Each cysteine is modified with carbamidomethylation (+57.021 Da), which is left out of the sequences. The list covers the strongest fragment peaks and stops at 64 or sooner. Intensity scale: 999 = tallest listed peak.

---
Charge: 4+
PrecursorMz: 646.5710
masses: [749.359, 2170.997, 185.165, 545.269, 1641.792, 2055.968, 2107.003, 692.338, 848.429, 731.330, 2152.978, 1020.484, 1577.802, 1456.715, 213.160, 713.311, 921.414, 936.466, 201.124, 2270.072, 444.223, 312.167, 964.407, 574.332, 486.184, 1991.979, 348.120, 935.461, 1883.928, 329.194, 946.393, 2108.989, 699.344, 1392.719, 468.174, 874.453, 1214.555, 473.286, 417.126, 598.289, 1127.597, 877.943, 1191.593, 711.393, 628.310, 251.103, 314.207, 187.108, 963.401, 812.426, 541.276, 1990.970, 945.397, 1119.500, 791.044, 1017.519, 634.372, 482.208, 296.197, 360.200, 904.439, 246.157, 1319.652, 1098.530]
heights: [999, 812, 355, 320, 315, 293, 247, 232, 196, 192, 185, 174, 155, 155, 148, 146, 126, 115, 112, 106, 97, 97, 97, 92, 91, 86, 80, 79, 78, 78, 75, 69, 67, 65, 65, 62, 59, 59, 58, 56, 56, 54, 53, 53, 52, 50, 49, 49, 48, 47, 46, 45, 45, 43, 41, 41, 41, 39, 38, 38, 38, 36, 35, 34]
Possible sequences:
  IVTVDGDEIGQHQGLM(ox)YHTLGQR 99%
Calculated monoisotopic mass: 2582.2547 Da
Precursor error: +0.1 ppm
Explained intensity: 46%
From protein: tRNA-specific 2-thiouridylase MnmA (mnmA, A0A0M9INZ5)
Position in protein: 241-263
Taxon: Enterobacter cloacae
Order not shown by the fragments: I1-V2, G6-D7, G10-Q11, G14-M16, G21-R23
Ions assigned: 185.17 = a(2) | 213.16 = b(2) | 296.20 = b(3)-H2O | 314.21 = b(3) | 360.20 = y(3) | 417.13 = int DGDE | 473.29 = y(4) | 574.33 = y(5) | 711.39 = y(6) | 791.04 = y(21)+++ | 874.45 = y(7) | 877.94 = y(15)++ | 1127.60 = y(10)-CH4SO | 1191.59 = y(10) | 1319.65 = y(11) | 1392.72 = y(12)-CH4SO | 1456.72 = y(12) | 1577.80 = y(14)-CH4SO | 1641.79 = y(14) | 1883.93 = y(16) | 1991.98 = y(18)-CH4SO | 2055.97 = y(18) | 2107.00 = y(19)-CH4SO | 2152.98 = y(19)-H2O | 2171.00 = y(19) | 2270.07 = y(20)

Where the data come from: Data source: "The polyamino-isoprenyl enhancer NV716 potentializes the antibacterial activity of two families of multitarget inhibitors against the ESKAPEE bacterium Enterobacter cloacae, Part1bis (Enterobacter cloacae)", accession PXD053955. The specimen is from Enterobacter cloacae. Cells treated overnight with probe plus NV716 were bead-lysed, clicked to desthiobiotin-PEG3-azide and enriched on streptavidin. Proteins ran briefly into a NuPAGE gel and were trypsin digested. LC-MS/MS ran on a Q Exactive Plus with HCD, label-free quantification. Conditions of this sample: strain: ATCC 23355; material: cell lysate; extract: streptavidin enrichment of click-labelled proteins. The digest was prepared with trypsin. Which instrument? Q Exactive Plus. These are deconvoluted peaks, so an ion of higher charge, the precursor included, can appear at its 1+ m/z.